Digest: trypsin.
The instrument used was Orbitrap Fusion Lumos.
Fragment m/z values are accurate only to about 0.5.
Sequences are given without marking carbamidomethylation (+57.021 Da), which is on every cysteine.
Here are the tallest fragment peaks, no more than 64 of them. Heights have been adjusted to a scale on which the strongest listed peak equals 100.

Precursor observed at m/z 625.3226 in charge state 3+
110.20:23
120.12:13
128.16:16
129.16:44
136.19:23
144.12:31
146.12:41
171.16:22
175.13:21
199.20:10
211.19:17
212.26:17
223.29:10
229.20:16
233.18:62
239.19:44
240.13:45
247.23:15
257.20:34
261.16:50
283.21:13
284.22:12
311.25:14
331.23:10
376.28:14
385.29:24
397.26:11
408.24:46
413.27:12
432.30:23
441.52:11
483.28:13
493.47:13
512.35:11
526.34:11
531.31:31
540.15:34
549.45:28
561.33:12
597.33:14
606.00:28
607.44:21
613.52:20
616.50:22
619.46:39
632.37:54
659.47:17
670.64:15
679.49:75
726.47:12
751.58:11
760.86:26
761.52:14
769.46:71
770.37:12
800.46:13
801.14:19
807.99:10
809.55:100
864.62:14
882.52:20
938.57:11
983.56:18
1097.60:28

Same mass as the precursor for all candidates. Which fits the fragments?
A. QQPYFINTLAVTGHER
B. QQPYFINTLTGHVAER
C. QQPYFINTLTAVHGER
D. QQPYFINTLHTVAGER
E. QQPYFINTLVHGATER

Answer: D (QQPYFINTLHTVAGER).

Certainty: near certain, 99%
What each peak is:
175.13 y1+
432.30 y4+
531.31 y5+
632.37 y6+
769.46 y7+
385.29 y7++
882.52 y8+
983.56 y9+
1097.60 y10+
549.45 y10++
606.00 y11++
679.49 y12++
760.86 y13++
809.55 y14++
540.15 y14+++
257.20 b2+
239.19 b2-H2O+
240.13 b2-NH3+
229.20 a2+
619.46 parent-H2O+++
110.20 Imm-H
120.12 Imm-F
136.19 Imm-Y
770.37 y7+ 13C